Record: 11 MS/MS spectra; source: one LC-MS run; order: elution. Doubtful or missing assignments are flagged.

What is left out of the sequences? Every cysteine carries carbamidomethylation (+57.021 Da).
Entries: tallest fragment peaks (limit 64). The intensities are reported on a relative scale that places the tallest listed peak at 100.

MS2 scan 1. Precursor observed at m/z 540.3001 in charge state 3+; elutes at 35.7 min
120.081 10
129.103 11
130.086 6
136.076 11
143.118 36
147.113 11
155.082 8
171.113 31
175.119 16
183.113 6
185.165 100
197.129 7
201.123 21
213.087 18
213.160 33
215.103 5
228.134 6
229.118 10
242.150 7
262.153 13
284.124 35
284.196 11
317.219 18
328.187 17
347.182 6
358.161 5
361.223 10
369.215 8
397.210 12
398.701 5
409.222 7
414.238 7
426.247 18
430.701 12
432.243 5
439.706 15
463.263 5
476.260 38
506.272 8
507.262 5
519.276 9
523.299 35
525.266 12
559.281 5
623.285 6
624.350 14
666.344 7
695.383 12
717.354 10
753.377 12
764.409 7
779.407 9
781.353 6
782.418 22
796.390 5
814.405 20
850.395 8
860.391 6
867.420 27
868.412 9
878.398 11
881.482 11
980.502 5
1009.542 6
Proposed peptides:
1. VLPDALQVSATPPGPR with an M+1 precursor (95%)
Modified residues: none; Cleavages seen: 9 of 15; Taxon: Felis catus; Residues the ladder does not order: V1-L2, P3-L6, P13-P15
Interpreted peaks: y1 (175.119), a2 (185.165), b2 (213.160), y5 2+ (262.153), int. PDA (284.124), int. LPDA (397.210), y4-NH3 (409.222), y4 (426.247), y9-H2O 2+ (432.243), y5-NH3 (506.272), y5 (523.299), int. PDALQ (525.266), y6 (624.350), y7 (695.383), y8-H2O (764.409), y8 (782.418), y9 (881.482), y10 (1009.542)

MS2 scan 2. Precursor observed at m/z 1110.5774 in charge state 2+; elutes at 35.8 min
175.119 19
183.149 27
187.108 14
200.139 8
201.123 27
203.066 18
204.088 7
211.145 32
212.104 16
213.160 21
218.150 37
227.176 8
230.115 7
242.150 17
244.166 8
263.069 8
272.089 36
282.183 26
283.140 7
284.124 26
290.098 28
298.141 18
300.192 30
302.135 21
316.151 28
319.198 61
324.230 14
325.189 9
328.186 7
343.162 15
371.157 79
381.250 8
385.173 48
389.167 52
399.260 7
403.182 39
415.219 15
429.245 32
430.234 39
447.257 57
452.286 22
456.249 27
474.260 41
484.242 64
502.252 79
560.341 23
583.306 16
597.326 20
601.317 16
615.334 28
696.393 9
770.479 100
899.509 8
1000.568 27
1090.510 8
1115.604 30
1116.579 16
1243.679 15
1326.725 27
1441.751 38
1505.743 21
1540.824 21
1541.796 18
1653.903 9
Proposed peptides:
1. ISDSVLVDM(+15.99)KDTEPLIQTAK with an M+1 precursor (99%)
Modified residues: oxidation on M9; Cleavages seen: 14 of 19; Residues the ladder does not order: I1-S2, D8-M9, T12-E13, P14-L15, A19-K20
Interpreted peaks: int. PL-CO (183.149), int. SV (187.108), y2-H2O (200.139), b2 (201.123), int. SD (203.066), int. PL (211.145), int. QT-H2O (212.104), int. VL (213.160), y2 (218.150), int. LI (227.176), int. QT (230.115), int. IQ (242.150), int. DM(+15.99) (263.069), int. SDS-H2O (272.089), int. SVL-H2O (282.183), int. DSV-H2O (284.124), int. SDS (290.098), b3-H2O (298.141), int. SVL (300.192), int. DSV (302.135), b3 (316.151), y3 (319.198), int. PLI (324.230), int. LVD (328.186), b4-H2O (385.173), int. SDSV (389.167), int. SVLV (399.260), b4 (403.182), int. DSVL (415.219), y4-H2O (429.245), y4-NH3 (430.234), y4 (447.257), int. PLIQ (452.286), a5 (474.260), b5-H2O (484.242), b5 (502.252), y5 (560.341), b6-H2O (597.326), b6 (615.334), b7-H2O (696.393), y7 (770.479), y9 (1000.568), y10 (1115.604), y11 (1243.679), y12-CH4SO (1326.725), y13-CH4SO (1441.751), y13 (1505.743), y14-CH4SO (1540.824), y15-CH4SO (1653.903)

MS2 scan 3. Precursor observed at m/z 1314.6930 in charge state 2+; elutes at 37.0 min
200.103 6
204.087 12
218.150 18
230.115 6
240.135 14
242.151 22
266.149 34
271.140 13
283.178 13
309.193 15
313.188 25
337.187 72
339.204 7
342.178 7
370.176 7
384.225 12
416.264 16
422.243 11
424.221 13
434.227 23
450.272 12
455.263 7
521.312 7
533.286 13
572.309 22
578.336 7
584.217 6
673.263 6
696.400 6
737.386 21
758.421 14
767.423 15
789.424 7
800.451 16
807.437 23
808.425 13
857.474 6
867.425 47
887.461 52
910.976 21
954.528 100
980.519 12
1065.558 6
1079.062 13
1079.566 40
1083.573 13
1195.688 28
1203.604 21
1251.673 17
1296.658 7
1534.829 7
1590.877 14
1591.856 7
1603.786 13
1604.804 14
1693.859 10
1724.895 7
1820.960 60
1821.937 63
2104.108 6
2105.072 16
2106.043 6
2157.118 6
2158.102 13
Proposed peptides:
1. LQAASPPAAPPSGSQALEPGPGLVTDAK with an M+1 precursor (90%)
Modified residues: none; Cleavages seen: 11 of 27; Taxon: Felis catus; Residues the ladder does not order: L1-Q2, P6-A9, P10-L17, P21-V24, T25-D26, A27-K28
Interpreted peaks: y2 (218.150), int. AAS (230.115), int. PAA (240.135), b2 (242.151), int. PPA (266.149), int. QAA (271.140), b3 (313.188), int. PPAA (337.187), b4 (384.225), int. PGPGL (422.243), y4 (434.227), int. PGPGLV (521.312), b9-H2O (789.424), y8 (800.451), b9 (807.437), y9 (857.474), b10-NH3 (887.461), y19 2+ (910.976), y10 (954.528), y11-H2O (1065.558), y23 2+ (1079.062), y23 2+ 13C (1079.566), y11 (1083.573), y19 (1820.960), y23 (2157.118)

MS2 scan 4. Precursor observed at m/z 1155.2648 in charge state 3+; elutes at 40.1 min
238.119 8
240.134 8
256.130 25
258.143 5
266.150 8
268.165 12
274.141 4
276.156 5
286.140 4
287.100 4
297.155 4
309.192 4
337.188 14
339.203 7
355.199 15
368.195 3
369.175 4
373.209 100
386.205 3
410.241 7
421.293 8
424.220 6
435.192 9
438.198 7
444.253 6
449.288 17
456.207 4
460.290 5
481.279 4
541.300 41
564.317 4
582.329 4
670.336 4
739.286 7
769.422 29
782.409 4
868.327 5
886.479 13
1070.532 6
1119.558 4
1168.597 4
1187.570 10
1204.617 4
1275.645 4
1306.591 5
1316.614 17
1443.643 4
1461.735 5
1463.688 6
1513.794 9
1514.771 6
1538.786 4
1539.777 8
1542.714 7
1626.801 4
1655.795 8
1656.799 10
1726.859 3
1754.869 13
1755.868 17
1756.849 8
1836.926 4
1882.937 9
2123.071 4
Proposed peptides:
1. VLVHPPQDGEDEPELVQKEPVAAAATAEPAPASV with an M+2 precursor (85%)
2. VLVHPPQDGEDEPELVQ(+0.98)KEPVAAAATAEPAPASV with an M+1 precursor (5%)
Modified residues: none; Cleavages seen: 14 of 33; Taxon: Felis catus; Residues the ladder does not order: V1-H4, P5-D8, G9-D11, P13-E14, K18-E19, P20-V21, A22-A27, P29-A30, A32-V34
Interpreted peaks for the first candidate: int. PAS-H2O (238.119), int. APA (240.134), int. PAS (256.130), y3-H2O (258.143), int. PAP (266.150), int. PVA (268.165), y3 (276.156), int. PAPA (337.188), int. PVAA (339.203), y4-H2O (355.199), int. QKE-H2O (368.195), int. AEPA (369.175), y4 (373.209), int. QKE (386.205), int. PVAAA (410.241), a4 (421.293), int. PAPAS (424.220), int. PPQD (438.198), b4 (449.288), int. PVAAAA (481.279), y6 (541.300), y7 (670.336), b8 (886.479), b19 2+ (1070.532), b21 2+ (1168.597), b11 (1187.570), b12 (1316.614), b14 (1542.714), b15 (1655.795), b15 13C (1656.799), a16 (1726.859), b16 (1754.869), b16 13C (1755.868), b17 (1882.937)

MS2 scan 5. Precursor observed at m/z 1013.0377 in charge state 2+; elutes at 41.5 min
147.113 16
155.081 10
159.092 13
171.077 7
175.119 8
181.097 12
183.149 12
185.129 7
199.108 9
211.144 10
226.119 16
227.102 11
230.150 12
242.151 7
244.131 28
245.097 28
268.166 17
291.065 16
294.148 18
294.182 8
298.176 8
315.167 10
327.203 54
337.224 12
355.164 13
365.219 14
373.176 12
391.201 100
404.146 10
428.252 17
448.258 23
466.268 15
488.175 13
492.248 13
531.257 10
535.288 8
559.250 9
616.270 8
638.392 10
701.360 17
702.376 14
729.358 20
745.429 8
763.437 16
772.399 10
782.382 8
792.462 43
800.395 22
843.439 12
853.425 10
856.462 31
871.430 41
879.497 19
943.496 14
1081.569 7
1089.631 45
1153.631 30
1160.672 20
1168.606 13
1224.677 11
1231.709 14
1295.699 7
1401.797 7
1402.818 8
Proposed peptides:
1. KDEWGLAAPISPGPLTPM(+15.99)K with an M+1 precursor (90%)
2. KDEWGLAAPISPGPLTP(+15.99)MK with an M+1 precursor (5%)
Modified residues: oxidation on M18; Cleavages seen: 14 of 18; Taxon: Felis catus; Residues the ladder does not order: K1-D2, P9-I10, P12-G13, P14-L15
Interpreted peaks for the first candidate: y1 (147.113), int. PG (155.081), imm(W) (159.092), int. TP-H2O (181.097), int. PI-CO (183.149), int. LA (185.129), int. TP (199.108), int. PI (211.144), b2-H2O (226.119), b2-NH3 (227.102), y2-CH4SO (230.150), int. GLA (242.151), b2 (244.131), int. PM(+15.99) (245.097), int. GPL (268.166), y2 (294.148), int. PIS (298.176), y3-CH4SO (327.203), b3-H2O (355.164), int. PGPL (365.219), b3 (373.176), y3 (391.201), y4-CH4SO (428.252), int. PGPLT (466.268), int. DEWG (488.175), y4 (492.248), a4 (531.257), b4 (559.250), b5 (616.270), y6-CH4SO (638.392), b14-H2O 2+ (701.360), y6 (702.376), b6 (729.358), a7 (772.399), b7-H2O (782.382), y8-CH4SO (792.462), b7 (800.395), a8 (843.439), b8-H2O (853.425), y8 (856.462), b8 (871.430), y9-CH4SO (879.497), y9 (943.496), b10 (1081.569), y11-CH4SO (1089.631), y11 (1153.631), y12-CH4SO (1160.672), b11 (1168.606), y12 (1224.677), y13-CH4SO (1231.709), y13 (1295.699)

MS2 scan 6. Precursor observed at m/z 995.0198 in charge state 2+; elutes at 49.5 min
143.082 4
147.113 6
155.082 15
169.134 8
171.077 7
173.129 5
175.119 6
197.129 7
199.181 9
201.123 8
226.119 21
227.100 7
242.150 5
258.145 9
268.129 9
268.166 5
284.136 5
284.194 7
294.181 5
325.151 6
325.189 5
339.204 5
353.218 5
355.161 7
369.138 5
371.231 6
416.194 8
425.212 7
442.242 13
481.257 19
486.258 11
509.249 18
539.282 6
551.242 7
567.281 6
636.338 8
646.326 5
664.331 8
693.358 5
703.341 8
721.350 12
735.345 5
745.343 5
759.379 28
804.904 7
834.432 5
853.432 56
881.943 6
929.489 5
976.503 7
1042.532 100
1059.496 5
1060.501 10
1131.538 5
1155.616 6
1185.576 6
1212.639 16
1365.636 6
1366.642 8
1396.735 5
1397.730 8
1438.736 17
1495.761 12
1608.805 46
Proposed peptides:
1. LIGPP(+15.99)GPEGIP(+15.99)GLP(+15.99)GFP(+15.99)GPR (70%)
Interpreted peaks: int. P(+15.99)G-CO (143.082), int. GP (155.082), int. P(+15.99)G (171.077), y1 (175.119), a2 (199.181), int. GPP(+15.99) (268.129), int. IGP (268.166), b3 (284.194), int. GPP(+15.99)G (325.151), y4-NH3 (425.212), y4 (442.242), int. P(+15.99)GPEGI (567.281), y6 (646.326), y7 (759.379), y16 2+ (804.904), b9 (834.432), y17 2+ (853.432), y18 2+ (881.943), y9 (929.489), y10 (1042.532), y11 (1155.616), y12 (1212.639), y14 (1438.736), y15 (1495.761), y16 (1608.805)

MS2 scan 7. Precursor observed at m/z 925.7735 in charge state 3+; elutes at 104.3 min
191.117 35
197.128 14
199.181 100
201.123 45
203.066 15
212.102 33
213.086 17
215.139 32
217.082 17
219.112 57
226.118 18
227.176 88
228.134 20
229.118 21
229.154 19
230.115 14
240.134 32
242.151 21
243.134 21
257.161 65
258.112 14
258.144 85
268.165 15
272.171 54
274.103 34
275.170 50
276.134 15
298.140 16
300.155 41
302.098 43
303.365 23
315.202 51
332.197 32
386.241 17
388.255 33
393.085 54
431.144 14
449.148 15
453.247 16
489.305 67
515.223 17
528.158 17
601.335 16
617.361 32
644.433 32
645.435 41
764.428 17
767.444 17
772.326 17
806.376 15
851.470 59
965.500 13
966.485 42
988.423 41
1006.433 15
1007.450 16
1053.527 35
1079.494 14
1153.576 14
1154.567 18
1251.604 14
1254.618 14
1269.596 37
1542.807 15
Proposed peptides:
1. LLEDGEDFSLSDALDTSN(+0.98)SFQTIQK with an M+1 precursor (90%)
Modified residues: deamidation on N18; Cleavages seen: 13 of 24; Residues the ladder does not order: E3-D7, F8-S9, L10-L14, Q24-K25
Interpreted peaks: a2 (199.181), b2 (227.176), y2-H2O (257.161), y2-NH3 (258.144), int. SDA (274.103), y2 (275.170), int. DAL (300.155), int. EDG (302.098), y3 (388.255), int. EDGE (431.144), y4 (489.305), y5 (617.361), y6 (764.428), b7 (772.326), y7 (851.470), y8 (966.485), b9-H2O (988.423), b9 (1006.433), y9 (1053.527), y10 (1154.567), y11-H2O (1251.604), y11 (1269.596)

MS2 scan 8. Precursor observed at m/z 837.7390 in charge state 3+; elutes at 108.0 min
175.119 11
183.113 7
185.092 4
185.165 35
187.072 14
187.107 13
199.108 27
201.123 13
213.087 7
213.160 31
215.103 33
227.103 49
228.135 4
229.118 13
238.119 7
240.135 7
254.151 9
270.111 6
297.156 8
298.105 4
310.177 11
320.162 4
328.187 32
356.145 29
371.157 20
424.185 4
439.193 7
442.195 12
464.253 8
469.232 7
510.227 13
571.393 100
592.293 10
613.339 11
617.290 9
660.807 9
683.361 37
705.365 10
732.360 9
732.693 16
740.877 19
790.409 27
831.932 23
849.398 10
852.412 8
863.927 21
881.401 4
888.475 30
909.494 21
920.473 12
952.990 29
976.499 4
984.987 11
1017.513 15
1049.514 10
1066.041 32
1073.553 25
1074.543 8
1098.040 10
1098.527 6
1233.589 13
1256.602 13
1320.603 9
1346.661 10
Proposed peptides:
1. EGEPEELM(+15.99)VDNWRPAQPLNNR with an M+1 precursor (99%)
Modified residues: oxidation on M8; Cleavages seen: 12 of 20; Taxon: Felis catus; Residues the ladder does not order: E1-G2, N11-R13, P14-Q16, P17-N20
Interpreted peaks: y1 (175.119), b2 (187.072), int. PAQ (297.156), b3-H2O (298.105), int. EPE (356.145), int. PEEL (469.232), y5 (613.339), y11 2+ (683.361), y12-NH3 2+ (732.360), y12 2+ (740.877), y13 2+ (790.409), y14-CH4SO 2+ (831.932), y14 2+ (863.927), y15-CH4SO 2+ (888.475), y8 (909.494), y15 2+ (920.473), y16-CH4SO 2+ (952.990), y16 2+ (984.987), y17-CH4SO 2+ (1017.513), y17 2+ (1049.514), y18-CH4SO 2+ (1066.041), y18 2+ (1098.040)

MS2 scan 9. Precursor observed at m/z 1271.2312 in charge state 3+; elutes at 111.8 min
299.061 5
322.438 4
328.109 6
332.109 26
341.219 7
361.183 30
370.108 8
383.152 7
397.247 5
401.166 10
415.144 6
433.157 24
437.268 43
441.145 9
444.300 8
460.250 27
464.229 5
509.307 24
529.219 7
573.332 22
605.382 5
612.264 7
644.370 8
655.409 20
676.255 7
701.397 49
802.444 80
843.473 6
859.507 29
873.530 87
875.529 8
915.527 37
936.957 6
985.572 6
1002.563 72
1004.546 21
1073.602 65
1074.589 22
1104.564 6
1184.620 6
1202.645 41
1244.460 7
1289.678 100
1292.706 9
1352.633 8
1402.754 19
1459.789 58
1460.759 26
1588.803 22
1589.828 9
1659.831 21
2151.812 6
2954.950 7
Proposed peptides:
1. SEDTPSSEQM(+15.99)PDDHEESSFAEGLSEASLTGALVEGR with an M+1 precursor (70%)
2. SEDTP(+15.99)SSEQMPDDHEESSFAEGLSEASLTGALVEGR with an M+1 precursor (10%)
3. SEDTPSSEQMP(+15.99)DDHEESSFAEGLSEASLTGALVEGR with an M+1 precursor (10%)
Taxon: Felis catus
Interpreted peaks for the first candidate: b3 (332.109), int. GALV (341.219), y3 (361.183), int. DTPS (401.166), b4-H2O (415.144), b4 (433.157), y4 (460.250), y5 (573.332), y6 (644.370), y7 (701.397), y8 (802.444), y9 (915.527), y10 (1002.563), y11 (1073.602), y12-H2O (1184.620), y12 (1202.645), y13 (1289.678), y14 (1402.754), y15 (1459.789), y16 (1588.803), y17 (1659.831), b19 (2151.812)

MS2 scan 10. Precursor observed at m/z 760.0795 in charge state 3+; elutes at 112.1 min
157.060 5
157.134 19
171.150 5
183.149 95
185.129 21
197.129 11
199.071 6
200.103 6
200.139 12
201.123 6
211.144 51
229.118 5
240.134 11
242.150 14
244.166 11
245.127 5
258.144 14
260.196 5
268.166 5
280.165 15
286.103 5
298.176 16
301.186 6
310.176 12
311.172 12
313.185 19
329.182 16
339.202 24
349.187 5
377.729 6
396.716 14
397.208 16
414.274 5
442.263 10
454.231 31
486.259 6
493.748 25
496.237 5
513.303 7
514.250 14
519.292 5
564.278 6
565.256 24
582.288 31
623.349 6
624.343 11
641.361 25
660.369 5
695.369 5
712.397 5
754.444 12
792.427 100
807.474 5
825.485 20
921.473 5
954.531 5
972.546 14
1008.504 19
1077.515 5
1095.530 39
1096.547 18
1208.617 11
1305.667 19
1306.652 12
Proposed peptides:
1. LASGLAQLAFPLSSEPIQGSYK with an M+1 precursor (99%)
Modified residues: none; Cleavages seen: 18 of 21; Taxon: Felis catus; Residues the ladder does not order: L1-A2, S3-G4, Y21-K22
Interpreted peaks: a2 (157.134), int. PL-CO (183.149), b2 (185.129), int. AQ (200.103), int. LS (201.123), int. PL (211.144), int. SGL-H2O (240.134), int. QL (242.150), a3 (244.166), int. FP (245.127), int. SGL (258.144), int. PLS-H2O (280.165), int. PLS (298.176), a4 (301.186), y2 (310.176), b4-H2O (311.172), int. LAQ (313.185), b4 (329.182), int. PIQ (339.202), y7 2+ (396.716), y3 (397.208), a5 (414.274), b5 (442.263), y4 (454.231), y9-NH3 2+ (496.237), b6 (513.303), int. PLSSE (514.250), y5-H2O (564.278), y5-NH3 (565.256), y5 (582.288), b7-H2O (623.349), b7 (641.361), y6 (695.369), b8 (754.444), y7 (792.427), b9-H2O (807.474), b9 (825.485), y8 (921.473), b10-H2O (954.531), b10 (972.546), y9 (1008.504), y10-H2O (1077.515), y10 (1095.530), y11 (1208.617), y12 (1305.667)

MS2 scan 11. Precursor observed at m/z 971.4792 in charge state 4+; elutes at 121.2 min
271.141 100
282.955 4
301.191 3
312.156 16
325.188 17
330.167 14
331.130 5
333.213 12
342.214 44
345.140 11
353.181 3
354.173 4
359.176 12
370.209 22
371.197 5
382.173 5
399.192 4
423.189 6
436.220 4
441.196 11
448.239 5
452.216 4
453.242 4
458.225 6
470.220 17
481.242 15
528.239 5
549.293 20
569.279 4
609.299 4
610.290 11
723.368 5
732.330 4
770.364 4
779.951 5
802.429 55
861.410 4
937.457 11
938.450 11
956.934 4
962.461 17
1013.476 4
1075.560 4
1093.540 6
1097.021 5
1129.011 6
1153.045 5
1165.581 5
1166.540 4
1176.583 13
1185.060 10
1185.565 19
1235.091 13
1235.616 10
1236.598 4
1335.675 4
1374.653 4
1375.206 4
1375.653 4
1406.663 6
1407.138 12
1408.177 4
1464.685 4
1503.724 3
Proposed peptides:
1. VGNVQELSELSEQVLETLHDAM(+15.99)HETLCPGVTDVSK with an M+2 precursor (85%)
Modified residues: oxidation on M22; Cleavages seen: 13 of 34; Taxon: Felis catus; Residues the ladder does not order: V1-N3, Q5-L10, S11-V14, L15-T17, H19-E24, P28-V30, V33-K35
Interpreted peaks: b3 (271.141), int. ELS-H2O (312.156), int. ELS (330.167), y3 (333.213), a4 (342.214), int. SEQ (345.140), b4-NH3 (353.181), b4 (370.209), y4 (448.239), int. QELS (458.225), b5-NH3 (481.242), y5 (549.293), b6-H2O (609.299), b6-NH3 (610.290), b7-NH3 (723.368), y8 (802.429), b9-H2O (938.450), y17 2+ (956.934), y9 (962.461), y18 2+ (1013.476), y10 (1075.560), y11 (1176.583), y21 2+ (1185.060), y21 2+ 13C (1185.565), y25 2+ (1406.663)

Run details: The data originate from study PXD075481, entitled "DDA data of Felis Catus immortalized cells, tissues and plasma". The sample derives from Felis catus. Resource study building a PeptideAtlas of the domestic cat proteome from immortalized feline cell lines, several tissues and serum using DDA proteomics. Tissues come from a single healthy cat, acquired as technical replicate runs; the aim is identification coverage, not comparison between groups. Digested with trypsin. Mass spectrometer: Q Exactive HF. Fragmentation method: HCD.